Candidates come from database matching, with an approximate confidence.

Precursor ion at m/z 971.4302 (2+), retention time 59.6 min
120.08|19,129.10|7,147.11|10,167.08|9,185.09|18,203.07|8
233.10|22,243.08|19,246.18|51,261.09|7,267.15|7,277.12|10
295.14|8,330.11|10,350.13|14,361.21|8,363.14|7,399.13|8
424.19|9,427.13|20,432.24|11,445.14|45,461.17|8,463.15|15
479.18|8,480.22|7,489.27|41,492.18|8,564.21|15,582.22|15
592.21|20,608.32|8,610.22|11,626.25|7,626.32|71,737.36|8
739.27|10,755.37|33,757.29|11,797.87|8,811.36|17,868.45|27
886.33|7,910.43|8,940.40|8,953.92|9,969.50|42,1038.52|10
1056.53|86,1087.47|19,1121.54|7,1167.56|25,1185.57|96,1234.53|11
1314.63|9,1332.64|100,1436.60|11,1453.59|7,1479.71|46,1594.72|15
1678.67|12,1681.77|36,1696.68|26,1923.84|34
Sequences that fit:
  EMSDFFESTIEHGADVK | confident, 99%
Elemental formula: C84H124N20O31S
Theoretical neutral mass: 1940.8462 Da
Explained intensity: 80%
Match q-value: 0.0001
Protein: Aspartyl/glutamyl-tRNA(Asn/Gln) amidotransferase subunit B (gatB, Q9RF06)
Taxon: Staphylococcus aureus
Observed mass: 1940.846 Da
Fragment annotation:
147.11: y_1+ +K
246.18: y_2+ +V
361.21: y_3+ +D
432.24: y_4+ +A
489.27: y_5+ +G
626.32: y_6+ +H
755.37: y_7+ +E
868.45: y_8+ +I
969.50: y_9+ +T
1056.53: y_10+ +S
1185.57: y_11+ +E
1332.64: y_12+ +F
1479.71: y_13+ +F
797.87: y_14++ +D
1681.77: y_15+ +S
261.09: b_2+ +EM
463.15: b_4+ +SD
610.22: b_5+ +F
757.29: b_6+ +F
886.33: b_7+ +E
1453.59: b_12+
1696.68: b_15+ +GAD
129.10: y_1-H2O+
608.32: y_6-H2O+
737.36: y_7-H2O+
1038.52: y_10-H2O+
1167.56: y_11-H2O+
1314.63: y_12-H2O+
243.08: b_2-H2O+
330.11: b_3-H2O+
445.14: b_4-H2O+
592.21: b_5-H2O+
739.27: b_6-H2O+
1678.67: b_15-H2O+
233.10: a_2+
582.22: a_5+
203.07: int. SD
267.15: int. FF-CO
277.12: int. FE
295.14: int. FF
350.13: int. SDF
424.19: int. FFE
120.08: imm. F

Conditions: The biological source of the sample is Staphylococcus aureus. Experimental condition: extract: insoluble protein fraction, trypsin digest. Proteins were cut into peptides with trypsin. Spectrometer: Q Exactive.